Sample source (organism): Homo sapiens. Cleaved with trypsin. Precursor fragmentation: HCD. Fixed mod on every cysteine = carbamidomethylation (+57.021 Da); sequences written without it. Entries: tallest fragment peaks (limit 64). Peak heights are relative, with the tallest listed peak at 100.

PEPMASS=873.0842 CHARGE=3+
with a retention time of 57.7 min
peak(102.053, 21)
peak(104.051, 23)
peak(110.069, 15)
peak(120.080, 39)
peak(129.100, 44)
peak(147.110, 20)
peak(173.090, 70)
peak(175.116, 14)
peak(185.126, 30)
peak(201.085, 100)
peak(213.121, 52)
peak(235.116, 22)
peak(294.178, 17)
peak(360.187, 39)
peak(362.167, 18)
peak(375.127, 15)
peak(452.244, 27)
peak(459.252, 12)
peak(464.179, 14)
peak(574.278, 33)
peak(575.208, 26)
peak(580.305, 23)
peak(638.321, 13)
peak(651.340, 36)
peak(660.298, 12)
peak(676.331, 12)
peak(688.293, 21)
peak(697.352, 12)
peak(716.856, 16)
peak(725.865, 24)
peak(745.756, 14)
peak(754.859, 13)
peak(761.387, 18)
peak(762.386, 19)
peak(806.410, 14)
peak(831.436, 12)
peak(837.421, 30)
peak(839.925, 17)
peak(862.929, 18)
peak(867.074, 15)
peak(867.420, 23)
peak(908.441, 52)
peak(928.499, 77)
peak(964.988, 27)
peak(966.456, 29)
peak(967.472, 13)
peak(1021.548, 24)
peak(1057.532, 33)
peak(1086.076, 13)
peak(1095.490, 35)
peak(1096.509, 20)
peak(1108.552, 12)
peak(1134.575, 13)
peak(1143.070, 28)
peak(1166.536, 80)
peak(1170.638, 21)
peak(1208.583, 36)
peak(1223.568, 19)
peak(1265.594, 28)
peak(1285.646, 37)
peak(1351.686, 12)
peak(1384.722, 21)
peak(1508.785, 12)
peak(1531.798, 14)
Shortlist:
  AEMDQILHGLDKVAEEWAQGTFK via the M+1 peak (prob. 0.90)
Calculated mass: 2615.2690 Da
Share of listed intensity explained: 64%
Bonds covered: 18 of 22
Observed mass: 2616.231 Da (M+1 peak)
Ions assigned: imm(E) 102.05; imm(M) 104.05; imm(H) 110.07; imm(F) 120.08; y1-H2O 129.10; y1 147.11; a2 173.09; b2 201.09; y2 294.18; internal MDQ 375.13; y4 452.24; b5 575.21; y5 580.31; y6 651.34; a6 660.30; b12²⁺ 676.33; b6 688.29; y12²⁺ 697.35; b13-H2O²⁺ 716.86; b13²⁺ 725.87; y13²⁺ 754.86; b14²⁺ 761.39; y20³⁺ 762.39; y7 837.42; y15²⁺ 839.93; parent-NH3³⁺ 867.07; y16²⁺ 908.44; y17²⁺ 964.99; y8 966.46; y18²⁺ 1021.55; y9 1095.49; b10 1108.55; y20-NH3²⁺ 1134.58; y20²⁺ 1143.07; y10 1166.54; y21²⁺ 1208.58; b11 1223.57; y11 1265.59